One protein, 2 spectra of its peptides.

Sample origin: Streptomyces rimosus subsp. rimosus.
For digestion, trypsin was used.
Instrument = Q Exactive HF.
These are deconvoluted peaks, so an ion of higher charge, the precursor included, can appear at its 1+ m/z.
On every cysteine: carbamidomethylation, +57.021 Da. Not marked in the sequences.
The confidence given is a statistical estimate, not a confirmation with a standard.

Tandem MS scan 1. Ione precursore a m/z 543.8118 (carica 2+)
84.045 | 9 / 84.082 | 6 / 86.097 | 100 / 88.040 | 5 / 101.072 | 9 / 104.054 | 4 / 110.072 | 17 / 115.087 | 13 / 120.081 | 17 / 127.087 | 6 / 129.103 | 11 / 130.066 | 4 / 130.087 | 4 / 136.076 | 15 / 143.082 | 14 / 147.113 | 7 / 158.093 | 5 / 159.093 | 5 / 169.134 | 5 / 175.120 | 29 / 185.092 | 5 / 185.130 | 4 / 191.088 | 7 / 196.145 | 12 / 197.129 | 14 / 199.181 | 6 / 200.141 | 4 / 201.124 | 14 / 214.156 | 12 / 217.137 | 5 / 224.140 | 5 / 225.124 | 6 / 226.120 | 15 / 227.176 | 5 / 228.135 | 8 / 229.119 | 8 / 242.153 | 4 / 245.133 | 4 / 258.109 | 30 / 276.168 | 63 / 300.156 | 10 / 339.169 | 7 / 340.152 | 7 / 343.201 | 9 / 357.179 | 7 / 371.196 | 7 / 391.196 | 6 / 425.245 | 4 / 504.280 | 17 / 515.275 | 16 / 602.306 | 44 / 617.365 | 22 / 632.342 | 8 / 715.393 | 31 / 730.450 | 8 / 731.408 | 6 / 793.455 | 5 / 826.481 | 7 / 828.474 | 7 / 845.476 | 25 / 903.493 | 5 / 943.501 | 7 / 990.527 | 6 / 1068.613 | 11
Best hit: QLDLLIDTR, probability 99%
Matched peaks: 86.097 is immonium L/I | 276.168 is y2 | 175.120 is y1 | 845.476 is y7 | 617.365 is y5 | 504.280 is y4 | 201.124 is internal LD-28 | 214.156 is a2 | 101.072 is a1 | 84.045 is immonium Q-17 | 730.450 is y6 | 229.119 is internal LD | 357.179 is b3 | 340.152 is b3-17 | 339.169 is b3-18 | 391.196 is y3 | 199.181 is internal LL-28 | 225.124 is b2-17 | 227.176 is internal LL | 224.140 is b2-18 | 158.093 is y1-17 | 793.455 is b7-18 | 88.040 is immonium D | 242.153 is b2

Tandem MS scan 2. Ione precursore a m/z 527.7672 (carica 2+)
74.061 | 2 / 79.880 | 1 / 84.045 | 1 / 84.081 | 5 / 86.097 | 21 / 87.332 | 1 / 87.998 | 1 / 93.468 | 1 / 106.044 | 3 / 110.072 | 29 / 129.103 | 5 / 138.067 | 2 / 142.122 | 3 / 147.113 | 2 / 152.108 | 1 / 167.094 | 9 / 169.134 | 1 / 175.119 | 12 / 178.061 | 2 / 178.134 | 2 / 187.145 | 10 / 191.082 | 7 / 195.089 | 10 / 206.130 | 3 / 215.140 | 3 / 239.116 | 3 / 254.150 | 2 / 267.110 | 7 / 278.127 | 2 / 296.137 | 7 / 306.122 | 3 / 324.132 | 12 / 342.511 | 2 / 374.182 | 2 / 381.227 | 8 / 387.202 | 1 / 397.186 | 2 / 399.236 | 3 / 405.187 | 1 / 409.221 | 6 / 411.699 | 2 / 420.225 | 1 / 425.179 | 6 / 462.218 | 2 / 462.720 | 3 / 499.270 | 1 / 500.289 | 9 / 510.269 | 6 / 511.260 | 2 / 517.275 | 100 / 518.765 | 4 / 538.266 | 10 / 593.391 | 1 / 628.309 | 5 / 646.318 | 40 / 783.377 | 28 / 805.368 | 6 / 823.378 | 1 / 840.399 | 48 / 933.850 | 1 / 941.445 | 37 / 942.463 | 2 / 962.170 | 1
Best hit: LTGHEPSGTR, probability 99%
Matched peaks: 517.275 is y5 | 840.399 is y8 | 646.318 is y6 | 941.445 is y9 | 110.072 is immonium H | 783.377 is y7 | 86.097 is immonium L/I | 324.132 is internal GHE | 175.119 is y1 | 195.089 is internal GH | 187.145 is a2 | 538.266 is b5 | 167.094 is internal GH-28 | 381.227 is a4 | 267.110 is internal HE | 296.137 is internal TGH | 409.221 is b4 | 425.179 is internal TGHE | 510.269 is a5 | 628.309 is y6-18 | 518.765 is parent-18^2+ | 306.122 is internal GHE-18 | 215.140 is b2 | 239.116 is internal HE-28 | 411.699 is y8-18^2+ | 74.061 is immonium T | 278.127 is internal TGH-18 | 462.218 is y9-18^2+ | 254.150 is b3-18 | 420.225 is y4 | 823.378 is y8-17 | 84.045 is immonium E-18

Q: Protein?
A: MIO-dependent tyrosine 2,3-aminomutase (SRIMR7_04865, A0ABY3YUN7).

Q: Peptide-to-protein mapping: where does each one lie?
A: LTGHEPSGTR (266-275), QLDLLIDTR (356-364).

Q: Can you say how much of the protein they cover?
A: 4% coverage, from 19 of 495 residues.